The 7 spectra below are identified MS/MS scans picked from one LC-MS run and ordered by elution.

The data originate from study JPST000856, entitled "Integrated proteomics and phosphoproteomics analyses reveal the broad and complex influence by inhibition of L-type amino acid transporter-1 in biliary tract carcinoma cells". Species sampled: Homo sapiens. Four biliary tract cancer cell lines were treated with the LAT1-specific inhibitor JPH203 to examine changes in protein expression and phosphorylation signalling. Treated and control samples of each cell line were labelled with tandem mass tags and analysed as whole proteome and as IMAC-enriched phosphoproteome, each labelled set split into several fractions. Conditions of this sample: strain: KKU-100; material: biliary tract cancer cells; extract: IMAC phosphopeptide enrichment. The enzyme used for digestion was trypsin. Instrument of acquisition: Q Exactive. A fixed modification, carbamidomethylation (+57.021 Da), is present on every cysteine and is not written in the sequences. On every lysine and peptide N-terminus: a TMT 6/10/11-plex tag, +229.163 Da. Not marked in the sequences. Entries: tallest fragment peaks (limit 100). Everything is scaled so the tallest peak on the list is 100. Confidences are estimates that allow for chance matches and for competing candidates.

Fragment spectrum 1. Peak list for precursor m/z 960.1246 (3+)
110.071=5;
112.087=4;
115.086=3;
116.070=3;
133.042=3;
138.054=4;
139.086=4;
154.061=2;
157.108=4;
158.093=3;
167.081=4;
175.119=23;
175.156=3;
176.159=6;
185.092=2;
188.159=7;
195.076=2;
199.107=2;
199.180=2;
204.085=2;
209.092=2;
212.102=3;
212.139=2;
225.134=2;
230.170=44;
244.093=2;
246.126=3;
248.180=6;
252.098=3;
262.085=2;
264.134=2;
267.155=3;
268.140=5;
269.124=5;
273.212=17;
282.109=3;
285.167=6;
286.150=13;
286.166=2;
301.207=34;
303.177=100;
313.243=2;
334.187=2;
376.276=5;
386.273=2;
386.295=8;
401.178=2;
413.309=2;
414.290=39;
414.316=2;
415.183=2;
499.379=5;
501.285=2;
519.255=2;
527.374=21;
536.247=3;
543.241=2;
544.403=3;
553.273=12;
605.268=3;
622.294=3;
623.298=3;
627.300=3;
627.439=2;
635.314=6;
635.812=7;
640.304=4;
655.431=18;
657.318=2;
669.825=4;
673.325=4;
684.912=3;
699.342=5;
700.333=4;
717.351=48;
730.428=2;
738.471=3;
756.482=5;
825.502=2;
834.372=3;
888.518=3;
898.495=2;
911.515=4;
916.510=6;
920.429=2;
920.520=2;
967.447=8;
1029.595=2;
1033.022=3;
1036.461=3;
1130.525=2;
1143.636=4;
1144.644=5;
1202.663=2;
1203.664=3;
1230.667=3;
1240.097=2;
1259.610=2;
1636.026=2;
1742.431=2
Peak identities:
  175.12 y1
  303.18 y2
  519.26 y4
  717.35 y6
  635.31 y11(2+)
  301.21 b1
  414.29 b2
  527.37 b3
  655.43 b4
  756.48 b5
  916.51 b6
  1029.60 b7
  1143.64 b8
  1230.67 b9
  157.11 y1-H2O
  158.09 y1-NH3
  285.17 y2-H2O
  286.15 y2-NH3
  401.18 y3-NH3
  699.34 y6-H2O
  669.83 y12-H3PO4(2+)
  738.47 b5-H2O
  898.50 b6-H2O
  273.21 a1
  386.30 a2
  499.38 a3
  627.44 a4
  888.52 a6
  167.08 int. SP-H2O
  185.09 int. SP
  199.11 int. PT
  244.09 int. DQ
  262.09 int. TC
  415.18 int. DPTT
  543.24 int. PTTDQ
  553.27 int. PPRSD
  112.09 imm R-NH3
  133.04 imm C(cam)
  230.17 intact tag
  635.81 y11(2+)+i
  1144.64 b8+i
Candidates: {"ALIQTCLNSPDS[+79.9663]PPRSDPTTDQR": "95%"}
Cleavages seen: 14 of 22

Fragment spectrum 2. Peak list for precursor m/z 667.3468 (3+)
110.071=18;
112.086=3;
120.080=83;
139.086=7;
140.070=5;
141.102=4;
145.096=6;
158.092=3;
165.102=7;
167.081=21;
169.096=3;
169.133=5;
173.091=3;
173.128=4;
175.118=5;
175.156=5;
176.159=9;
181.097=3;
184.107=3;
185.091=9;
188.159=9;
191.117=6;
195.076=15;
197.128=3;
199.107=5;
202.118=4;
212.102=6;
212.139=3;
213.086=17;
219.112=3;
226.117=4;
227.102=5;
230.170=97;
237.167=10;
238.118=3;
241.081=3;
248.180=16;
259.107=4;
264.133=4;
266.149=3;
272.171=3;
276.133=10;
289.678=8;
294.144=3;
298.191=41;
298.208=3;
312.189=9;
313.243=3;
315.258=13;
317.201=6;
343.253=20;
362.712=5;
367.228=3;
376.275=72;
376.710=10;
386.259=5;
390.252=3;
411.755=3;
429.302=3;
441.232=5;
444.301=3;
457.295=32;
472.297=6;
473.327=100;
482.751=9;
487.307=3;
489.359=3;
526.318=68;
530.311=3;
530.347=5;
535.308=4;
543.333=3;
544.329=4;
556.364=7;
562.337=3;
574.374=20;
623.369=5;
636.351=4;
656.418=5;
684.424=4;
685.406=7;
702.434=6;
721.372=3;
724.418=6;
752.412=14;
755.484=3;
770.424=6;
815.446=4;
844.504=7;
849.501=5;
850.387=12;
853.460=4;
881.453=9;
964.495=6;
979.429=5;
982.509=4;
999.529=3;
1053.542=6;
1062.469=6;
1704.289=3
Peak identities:
  376.28 y1
  473.33 y2
  237.17 y2(2+)
  574.37 y3
  702.43 y4
  849.50 y5
  343.25 b1
  457.30 b2
  850.39 b5
  979.43 b6
  556.36 y3-H2O
  684.42 y4-H2O
  685.41 y4-NH3
  526.32 b3-H3PO4
  623.37 b4-H3PO4
  752.41 b5-H3PO4
  881.45 b6-H3PO4
  982.51 b7-H3PO4
  1062.47 b7-H2O
  1053.54 b8-H3PO4
  315.26 a1
  429.30 a2
  145.10 int. TA-CO
  173.09 int. TA
  181.10 int. TP-H2O
  191.12 int. AF-CO
  199.11 int. TP
  219.11 int. AF
  227.10 int. PE
  276.13 int. FQ
  120.08 imm F
  230.17 intact tag
Candidates: {"LNS[+79.9663]PEETAFQTPK": "90%"}
Cleavages seen: 9 of 12

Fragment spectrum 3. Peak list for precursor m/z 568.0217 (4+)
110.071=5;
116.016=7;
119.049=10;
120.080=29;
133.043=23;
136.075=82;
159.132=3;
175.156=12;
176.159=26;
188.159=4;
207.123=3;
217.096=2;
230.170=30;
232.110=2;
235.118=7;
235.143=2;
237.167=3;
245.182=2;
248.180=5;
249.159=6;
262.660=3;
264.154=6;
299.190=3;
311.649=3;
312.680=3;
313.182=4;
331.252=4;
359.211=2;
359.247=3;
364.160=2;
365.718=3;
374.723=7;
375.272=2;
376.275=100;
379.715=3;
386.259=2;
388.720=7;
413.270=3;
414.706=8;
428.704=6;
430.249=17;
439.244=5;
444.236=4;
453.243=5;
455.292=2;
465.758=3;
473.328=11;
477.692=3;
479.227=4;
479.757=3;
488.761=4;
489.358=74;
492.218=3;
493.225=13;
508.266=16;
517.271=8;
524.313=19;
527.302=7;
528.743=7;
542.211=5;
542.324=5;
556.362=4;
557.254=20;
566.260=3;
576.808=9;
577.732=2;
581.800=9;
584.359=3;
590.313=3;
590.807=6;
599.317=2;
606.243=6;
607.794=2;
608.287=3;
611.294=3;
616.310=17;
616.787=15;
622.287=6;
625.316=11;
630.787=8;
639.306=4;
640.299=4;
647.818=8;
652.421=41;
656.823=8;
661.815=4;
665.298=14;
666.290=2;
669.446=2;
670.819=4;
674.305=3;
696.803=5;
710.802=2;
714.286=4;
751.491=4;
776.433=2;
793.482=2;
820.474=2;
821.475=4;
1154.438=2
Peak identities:
  376.28 y1
  489.36 y2
  245.18 y2(2+)
  652.42 y3
  751.49 y4
  517.27 y11(3+)
  477.69 b5(2+)
  542.21 b6(2+)
  577.73 b7(2+)
  606.24 b8(2+)
  359.25 y1-NH3
  455.29 b2-H3PO4
  622.29 b3-H3PO4
  311.65 b3-H3PO4(2+)
  428.70 b5-H3PO4(2+)
  493.23 b6-H3PO4(2+)
  528.74 b7-H3PO4(2+)
  557.25 b8-H3PO4(2+)
  630.79 b9-H3PO4(2+)
  710.80 b10-H3PO4(2+)
  207.12 int. PH-CO
  235.12 int. PH
  364.16 int. PHE
  492.22 int. PHEAG
  110.07 imm H
  120.08 imm F
  133.04 imm C(cam)
  136.08 imm Y
  230.17 intact tag
Candidates: {"S[+79.9663]RS[+79.9663]PHEAGFCVYLK": "99%"}
Cleavages seen: 9 of 13

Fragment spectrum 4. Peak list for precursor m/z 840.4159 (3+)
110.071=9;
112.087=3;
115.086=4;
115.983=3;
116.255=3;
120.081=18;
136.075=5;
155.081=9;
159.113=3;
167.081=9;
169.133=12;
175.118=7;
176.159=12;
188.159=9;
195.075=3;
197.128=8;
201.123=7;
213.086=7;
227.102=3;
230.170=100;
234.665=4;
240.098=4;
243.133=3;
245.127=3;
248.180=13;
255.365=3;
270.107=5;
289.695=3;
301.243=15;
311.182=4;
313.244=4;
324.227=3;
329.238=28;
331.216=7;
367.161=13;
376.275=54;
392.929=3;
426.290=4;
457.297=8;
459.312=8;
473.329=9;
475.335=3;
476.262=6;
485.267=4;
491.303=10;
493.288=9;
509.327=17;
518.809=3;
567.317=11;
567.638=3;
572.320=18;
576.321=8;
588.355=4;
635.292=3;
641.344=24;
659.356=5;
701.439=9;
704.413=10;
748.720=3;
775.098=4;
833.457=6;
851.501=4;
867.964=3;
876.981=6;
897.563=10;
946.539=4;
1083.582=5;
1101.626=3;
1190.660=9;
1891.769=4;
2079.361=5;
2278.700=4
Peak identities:
  376.28 y1
  491.30 y2
  704.41 y4
  833.46 y5
  946.54 y6
  1190.66 y8
  329.24 b1
  457.30 b2
  572.32 b3
  641.34 b4-H3PO4
  476.26 b7-H3PO4(2+)
  301.24 a1
  311.18 int. PGR
  112.09 imm R-NH3
  120.08 imm F
  230.17 intact tag
Candidates: {"VQDS[+79.9663]PGRLS[+79.9663]PFIENVDK": "99%"}
Cleavages seen: 9 of 16

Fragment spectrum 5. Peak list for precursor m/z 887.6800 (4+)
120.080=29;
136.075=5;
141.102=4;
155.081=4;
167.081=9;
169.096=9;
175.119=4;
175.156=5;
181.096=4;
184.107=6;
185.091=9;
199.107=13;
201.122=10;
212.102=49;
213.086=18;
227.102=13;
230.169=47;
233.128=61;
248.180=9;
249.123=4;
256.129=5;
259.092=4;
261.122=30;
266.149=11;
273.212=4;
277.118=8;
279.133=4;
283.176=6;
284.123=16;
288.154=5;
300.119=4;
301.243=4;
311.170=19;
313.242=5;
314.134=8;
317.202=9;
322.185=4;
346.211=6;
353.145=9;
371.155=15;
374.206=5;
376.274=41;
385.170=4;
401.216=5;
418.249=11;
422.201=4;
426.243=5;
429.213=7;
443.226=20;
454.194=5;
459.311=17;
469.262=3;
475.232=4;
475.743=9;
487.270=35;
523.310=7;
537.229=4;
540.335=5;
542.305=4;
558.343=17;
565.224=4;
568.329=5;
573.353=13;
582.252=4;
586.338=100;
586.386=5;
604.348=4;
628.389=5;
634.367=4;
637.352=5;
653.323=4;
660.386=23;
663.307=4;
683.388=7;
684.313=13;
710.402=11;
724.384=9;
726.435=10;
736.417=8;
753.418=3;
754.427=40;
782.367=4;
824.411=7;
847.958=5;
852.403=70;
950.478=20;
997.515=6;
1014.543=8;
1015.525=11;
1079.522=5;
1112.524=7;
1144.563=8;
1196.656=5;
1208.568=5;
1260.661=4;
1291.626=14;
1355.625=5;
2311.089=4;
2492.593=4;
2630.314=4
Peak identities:
  376.27 y1
  523.31 y2
  637.35 y3
  724.38 y4
  950.48 y6
  475.74 y6(2+)
  1079.52 y7
  1208.57 y8
  1355.63 y9
  317.20 b1
  418.25 b2
  684.31 b4
  852.40 b6
  1112.52 b8
  459.31 y2-CH4SO
  573.35 y3-CH4SO
  660.39 y4-CH4SO
  1015.53 y7-CH4SO
  1144.56 y8-CH4SO
  1291.63 y9-CH4SO
  487.27 b3-H3PO4
  586.34 b4-H3PO4
  683.39 b5-H3PO4
  754.43 b6-H3PO4
  1014.54 b8-H3PO4
  824.41 a6
  256.13 int. ASP
  266.15 int. PAP
  284.12 int. PDA
  288.15 int. SVT
  311.17 int. PNV
  314.13 int. TPD
  371.16 int. PDAS
  374.21 int. PYI
  385.17 int. TPDA
  429.21 int. PAPY
  582.25 int. PDASPN
  120.08 imm F
  136.08 imm Y
  230.17 intact tag
Candidates: {"STS[+79.9663]VPAPYISVTPDASPNVFEEPESNM[+15.9949]K": "95%"}
Cleavages seen: 13 of 27

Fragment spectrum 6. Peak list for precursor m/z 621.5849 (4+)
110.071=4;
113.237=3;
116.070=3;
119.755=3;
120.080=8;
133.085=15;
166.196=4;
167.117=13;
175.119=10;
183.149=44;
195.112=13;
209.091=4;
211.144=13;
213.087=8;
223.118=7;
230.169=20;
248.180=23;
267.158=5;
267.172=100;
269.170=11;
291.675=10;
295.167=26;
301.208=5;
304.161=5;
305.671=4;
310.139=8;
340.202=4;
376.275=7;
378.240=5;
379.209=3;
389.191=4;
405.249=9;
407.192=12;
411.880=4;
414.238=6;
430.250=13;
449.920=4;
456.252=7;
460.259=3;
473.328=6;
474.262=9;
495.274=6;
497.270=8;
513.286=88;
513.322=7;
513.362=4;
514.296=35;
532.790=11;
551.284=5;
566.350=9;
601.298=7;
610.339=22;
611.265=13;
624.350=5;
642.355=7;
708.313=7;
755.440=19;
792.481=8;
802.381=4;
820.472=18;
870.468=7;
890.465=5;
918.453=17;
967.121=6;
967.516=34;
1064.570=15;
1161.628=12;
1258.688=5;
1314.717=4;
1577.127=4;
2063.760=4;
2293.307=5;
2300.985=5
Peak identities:
  175.12 y1
  304.16 y2
  514.30 y4
  642.36 y5
  755.44 y6
  870.47 y7
  967.52 y8
  1064.57 y9
  532.79 y9(2+)
  1161.63 y10
  1258.69 y11
  301.21 b1
  430.25 b2
  611.27 b3
  708.31 b4
  918.45 b6
  497.27 y4-NH3
  624.35 y5-H2O
  513.29 b3-H3PO4
  610.34 b4-H3PO4
  820.47 b6-H3PO4
  167.12 int. PP-CO
  183.15 int. PL-CO
  195.11 int. PP
  211.14 int. PL
  213.09 int. PD
  310.14 int. PPD
  405.25 int. PPLP
  407.19 int. PPPD
  551.28 int. PPDIQ
  601.30 int. PPPPPD
  230.17 intact tag
Candidates: {"AET[+79.9663]PPLPIPPPPPDIQPLER": "99%"}
Cleavages seen: 15 of 19

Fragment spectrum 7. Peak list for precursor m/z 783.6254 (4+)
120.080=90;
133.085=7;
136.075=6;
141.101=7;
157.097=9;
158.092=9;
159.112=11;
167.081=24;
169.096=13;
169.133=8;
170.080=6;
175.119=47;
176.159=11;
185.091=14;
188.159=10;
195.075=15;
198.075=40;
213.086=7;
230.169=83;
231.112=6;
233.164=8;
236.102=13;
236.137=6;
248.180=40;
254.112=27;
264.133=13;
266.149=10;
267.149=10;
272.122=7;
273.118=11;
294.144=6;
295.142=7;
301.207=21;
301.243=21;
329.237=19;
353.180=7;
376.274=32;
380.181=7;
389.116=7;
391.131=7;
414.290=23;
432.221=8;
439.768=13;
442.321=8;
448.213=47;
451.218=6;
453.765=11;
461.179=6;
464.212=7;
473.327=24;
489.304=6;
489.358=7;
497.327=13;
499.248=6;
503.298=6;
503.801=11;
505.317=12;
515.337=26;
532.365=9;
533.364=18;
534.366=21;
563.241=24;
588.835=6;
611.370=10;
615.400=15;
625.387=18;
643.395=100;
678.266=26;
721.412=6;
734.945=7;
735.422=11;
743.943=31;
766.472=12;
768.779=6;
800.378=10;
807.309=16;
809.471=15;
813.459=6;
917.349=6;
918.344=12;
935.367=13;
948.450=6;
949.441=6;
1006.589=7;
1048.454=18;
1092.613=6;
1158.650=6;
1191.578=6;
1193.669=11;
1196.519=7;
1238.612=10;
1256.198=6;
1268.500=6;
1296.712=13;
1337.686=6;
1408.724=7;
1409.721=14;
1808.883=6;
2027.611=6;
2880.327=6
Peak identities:
  175.12 y1
  448.21 y4
  563.24 y5
  678.27 y6
  807.31 y7
  935.37 y8
  1048.45 y9
  1196.52 y21(2+)
  301.21 b1
  414.29 b2
  515.34 b3
  643.40 b4
  158.09 y1-NH3
  273.12 y2-NH3
  917.35 y8-H2O
  918.34 y8-NH3
  497.33 b3-H2O
  625.39 b4-H2O
  809.47 b6-H3PO4
  1092.61 b9-H3PO4
  1193.67 b10-H3PO4
  615.40 a4
  254.11 int. PSS-H2O
  272.12 int. PSS
  461.18 int. PS[+79.9663]PV
  499.25 int. PSSVQ
  120.08 imm F
  230.17 intact tag
Candidates: {"ALTQPS[+79.9663]PVSTPSSVQFFLQEDDSADR": "99%"}
Cleavages seen: 12 of 25